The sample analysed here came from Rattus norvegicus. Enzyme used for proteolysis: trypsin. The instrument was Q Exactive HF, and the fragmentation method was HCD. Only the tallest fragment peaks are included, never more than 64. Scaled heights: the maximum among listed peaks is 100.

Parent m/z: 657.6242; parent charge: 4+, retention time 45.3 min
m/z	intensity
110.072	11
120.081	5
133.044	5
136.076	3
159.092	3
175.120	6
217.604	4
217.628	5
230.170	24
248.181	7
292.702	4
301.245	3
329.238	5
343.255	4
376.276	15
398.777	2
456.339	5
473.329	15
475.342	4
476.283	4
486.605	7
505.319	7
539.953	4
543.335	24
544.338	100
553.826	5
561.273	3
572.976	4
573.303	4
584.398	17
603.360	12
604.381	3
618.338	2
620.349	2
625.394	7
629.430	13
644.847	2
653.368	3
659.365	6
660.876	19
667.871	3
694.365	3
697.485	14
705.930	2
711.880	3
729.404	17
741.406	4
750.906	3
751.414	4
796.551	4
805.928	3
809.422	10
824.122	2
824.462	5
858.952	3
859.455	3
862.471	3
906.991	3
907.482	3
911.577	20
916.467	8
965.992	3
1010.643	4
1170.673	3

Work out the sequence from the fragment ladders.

The neutral mass is 2626.468 Da for the 4+ precursor at m/z 657.6242.

Stepping through the y ions from the C-terminus, beginning from water plus a proton (19.018):
y1 376.276: +357.258 = K(+229.16)
y2 505.319: +129.043 = E
y3 620.349: +115.030 = D
Whole peptide (MH+) minus the last y ion: 2007.13 = a gap (residues unknown)

b ladder from the N-terminus, baseline proton = 1.007:
b1 343.255: +342.248 = L/I with the terminal +229.16
b2 456.339: +113.084 = L/I
b3 584.398: +128.059 = Q
b4 697.485: +113.087 = L/I
b5 796.551: +99.066 = V
b6 911.577: +115.026 = D
b7 1010.643: +99.066 = V
b8 1170.673: +160.030 = C(+57.02)

From b 1170.673, y 620.349 and the neutral mass: 837.46 = a gap (residues unknown)

Result: [TMT6plex]-LLQLVDVC[Carbamidomethyl]<gap 837.46>DEK[TMT6plex], incomplete where a mass is shown. Read L as L or I.

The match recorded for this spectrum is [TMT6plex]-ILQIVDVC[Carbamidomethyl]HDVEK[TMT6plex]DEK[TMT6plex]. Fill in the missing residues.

837.46 = HDVEK[TMT6plex] (calculated 837.455)
The whole peptide comes to 2626.461 Da, against 2626.468 measured.

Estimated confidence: near certain, 99%
Peak annotations:
- y1 +K[TMT6plex], 376.276
- y2 +E, 505.319
- y3 +D, 620.349
- y5^2 +EK[TMT6plex], 553.826
- y6^2 +V, 603.360
- y7^2 +D, 660.876
- y8^2 +H, 729.404
- y8^3, 486.605
- y9^2 +C[Carbamidomethyl], 809.422
- y9^3, 539.953
- y10^2 +V, 858.952
- y10^3, 572.976
- y11^2 +D, 916.467
- y12^2 +V, 965.992
- b1 +[TMT6plex]-I, 343.255
- b2 +L, 456.339
- b3 +Q, 584.398
- b4 +I, 697.485
- b5 +V, 796.551
- b6 +D, 911.577
- b7 +V, 1010.643
- b8 +C[Carbamidomethyl], 1170.673
- b10^2 +HD, 711.880
- b15^3, 751.414
- prec-NH3^4, 653.368
- immonium H, 110.072
- immonium C(cam), 133.044
- whole tag, 230.170
- y10^2 isotope, 859.455